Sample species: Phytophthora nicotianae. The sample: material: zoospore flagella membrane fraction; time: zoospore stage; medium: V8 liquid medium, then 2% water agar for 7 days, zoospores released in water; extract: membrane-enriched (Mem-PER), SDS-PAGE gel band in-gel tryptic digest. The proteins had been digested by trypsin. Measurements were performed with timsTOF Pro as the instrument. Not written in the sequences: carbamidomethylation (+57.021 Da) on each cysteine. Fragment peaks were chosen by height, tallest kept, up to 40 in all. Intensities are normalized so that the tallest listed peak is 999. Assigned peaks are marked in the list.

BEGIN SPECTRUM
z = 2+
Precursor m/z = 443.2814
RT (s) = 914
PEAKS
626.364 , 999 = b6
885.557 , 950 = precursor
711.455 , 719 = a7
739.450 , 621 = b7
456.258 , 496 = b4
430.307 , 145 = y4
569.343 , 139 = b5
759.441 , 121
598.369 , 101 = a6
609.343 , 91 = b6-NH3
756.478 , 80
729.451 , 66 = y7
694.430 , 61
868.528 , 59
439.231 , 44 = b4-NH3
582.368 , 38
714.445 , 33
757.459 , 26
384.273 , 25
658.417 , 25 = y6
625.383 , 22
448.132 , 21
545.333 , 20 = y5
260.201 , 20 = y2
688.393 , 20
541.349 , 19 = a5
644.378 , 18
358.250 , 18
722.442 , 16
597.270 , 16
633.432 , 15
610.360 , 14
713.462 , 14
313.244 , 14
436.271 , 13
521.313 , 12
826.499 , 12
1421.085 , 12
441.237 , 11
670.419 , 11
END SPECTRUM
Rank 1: RALDLGLK
Confidence: secure, 99%
Mods: none; Chemical formula: C39H72N12O11; Precursor error: +4.4 ppm; Matched intensity: 86%; Bond coverage: 7 of 7; From protein: Triosephosphate isomerase (AM587_10011904, W2L7W1); Position in protein: 115-122; Protein's organism: Phytophthora nicotianae; Observed mass: 884.548 Da